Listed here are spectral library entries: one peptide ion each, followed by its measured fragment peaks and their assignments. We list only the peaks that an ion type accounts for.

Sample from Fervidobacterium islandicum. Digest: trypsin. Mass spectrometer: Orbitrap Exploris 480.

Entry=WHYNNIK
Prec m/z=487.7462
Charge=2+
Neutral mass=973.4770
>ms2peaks
129.102/4522 y1-H2O
130.086/3867 y1-NH3
147.113/5688 y1
159.091/8268 Imm-W
324.145/6502 b2
394.707/10000 y6 2+
479.233/3300 prec-NH3 2+
651.345/5314 y5
698.268/3449 b5-NH3
788.407/3766 y6
//
Match probability: 95%